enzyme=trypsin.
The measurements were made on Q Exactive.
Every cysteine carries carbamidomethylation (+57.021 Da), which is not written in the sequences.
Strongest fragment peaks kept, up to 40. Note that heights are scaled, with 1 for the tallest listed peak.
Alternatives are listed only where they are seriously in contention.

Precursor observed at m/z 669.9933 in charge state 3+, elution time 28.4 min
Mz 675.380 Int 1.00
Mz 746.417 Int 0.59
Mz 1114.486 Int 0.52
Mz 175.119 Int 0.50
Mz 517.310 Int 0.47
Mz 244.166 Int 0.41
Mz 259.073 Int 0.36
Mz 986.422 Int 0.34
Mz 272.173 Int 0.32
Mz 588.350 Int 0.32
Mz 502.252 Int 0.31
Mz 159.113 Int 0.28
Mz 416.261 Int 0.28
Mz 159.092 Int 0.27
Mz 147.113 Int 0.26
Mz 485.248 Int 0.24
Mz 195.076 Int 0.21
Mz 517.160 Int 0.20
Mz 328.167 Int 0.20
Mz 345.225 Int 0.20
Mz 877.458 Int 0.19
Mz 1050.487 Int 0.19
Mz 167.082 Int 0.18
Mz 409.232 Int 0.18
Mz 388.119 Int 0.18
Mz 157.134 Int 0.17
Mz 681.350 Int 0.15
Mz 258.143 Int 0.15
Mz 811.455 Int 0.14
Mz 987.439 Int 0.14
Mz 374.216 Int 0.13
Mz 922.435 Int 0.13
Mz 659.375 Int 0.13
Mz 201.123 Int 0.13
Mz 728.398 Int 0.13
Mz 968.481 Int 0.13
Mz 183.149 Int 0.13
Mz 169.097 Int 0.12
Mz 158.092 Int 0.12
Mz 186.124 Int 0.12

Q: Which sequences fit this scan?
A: QM[Oxidation]EEIRAEQMASATAGLR
Match confidence: very high, 99%
Also possible: -

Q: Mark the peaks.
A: 175.119 -> y(1), 345.225 -> y(3), 416.261 -> y(4), 517.310 -> y(5), 588.350 -> y(6), 675.380 -> y(7), 746.417 -> y(8), 877.458 -> y(9), 681.350 -> y(13)²⁺, 158.092 -> y(1)-NH3, 259.073 -> b(2)-NH3, 388.119 -> b(3)-NH3, 517.160 -> b(4)-NH3, 986.422 -> b(8)-NH3, 1114.486 -> b(9)-NH3, 485.248 -> RAEQ internal

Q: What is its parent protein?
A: Peptidoglycan-associated protein (pal, A0A0K2GHI3), residues 121 to 138.